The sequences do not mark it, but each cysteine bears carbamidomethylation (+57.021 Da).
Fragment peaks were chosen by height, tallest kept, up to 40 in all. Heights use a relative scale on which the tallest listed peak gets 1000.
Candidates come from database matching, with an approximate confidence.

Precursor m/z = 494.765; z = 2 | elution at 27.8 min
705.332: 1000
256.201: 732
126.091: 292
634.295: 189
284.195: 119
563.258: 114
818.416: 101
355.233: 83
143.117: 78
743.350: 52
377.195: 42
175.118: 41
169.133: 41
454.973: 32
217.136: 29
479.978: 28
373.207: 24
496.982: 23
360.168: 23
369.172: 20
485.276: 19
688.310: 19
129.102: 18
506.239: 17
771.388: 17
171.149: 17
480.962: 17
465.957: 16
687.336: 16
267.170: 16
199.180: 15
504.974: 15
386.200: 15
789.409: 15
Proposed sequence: (ac)-KIAAGEMAR (confidence 98%)
Modified residues: acetylation on the N-terminus; Formula: C41H73N13O13S; Theoretical neutral mass: 987.5172 Da; Matched intensity: 78%; Bond coverage: 7 of 8; Taxon: Homo sapiens; Order not shown by the fragments: M7-A8
Assigned peaks: 705.332 = y7, 256.201 = a2, 634.295 = y6, 284.195 = b2, 563.258 = y5, 818.416 = y8, 355.233 = b3, 143.117 = a1, 377.195 = y3, 175.118 = y1, 360.168 = y3-NH3, 688.310 = y7-NH3, 506.239 = y4, 267.170 = b2-NH3

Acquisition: Sample: Homo sapiens. Protein cleavage by trypsin. Peptide fragmentation: HCD.